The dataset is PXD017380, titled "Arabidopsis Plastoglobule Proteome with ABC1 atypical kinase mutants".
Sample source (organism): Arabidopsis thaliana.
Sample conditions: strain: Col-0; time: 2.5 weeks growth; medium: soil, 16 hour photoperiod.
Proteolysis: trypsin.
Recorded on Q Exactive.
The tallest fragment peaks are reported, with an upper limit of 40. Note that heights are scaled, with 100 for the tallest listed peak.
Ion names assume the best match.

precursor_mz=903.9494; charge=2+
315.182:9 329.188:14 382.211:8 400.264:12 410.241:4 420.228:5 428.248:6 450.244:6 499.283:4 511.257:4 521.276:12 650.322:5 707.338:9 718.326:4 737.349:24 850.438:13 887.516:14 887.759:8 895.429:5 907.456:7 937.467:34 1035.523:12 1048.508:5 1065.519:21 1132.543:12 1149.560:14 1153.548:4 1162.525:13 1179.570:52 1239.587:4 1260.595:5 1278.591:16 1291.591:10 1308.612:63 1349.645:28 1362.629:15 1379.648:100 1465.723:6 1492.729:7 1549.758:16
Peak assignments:
- 1379.648: y12
- 1308.612: y11
- 1179.570: y10
- 937.467: y8
- 737.349: y6
- 1065.519: y9
- 1549.758: y14
- 1362.629: y12-NH3
- 1162.525: y10-NH3
- 850.438: y7
- 521.276: y4
- 1291.591: y11-NH3
- 1492.729: y13
- 428.248: b5
- 1048.508: y9-NH3
- 420.228: y3
- 650.322: y5
- 895.429: precursor-NH3++
- 410.241: b5-H2O
- 499.283: b6
Possible identities:
  VSAGLAENQSLSETWSK | 0.75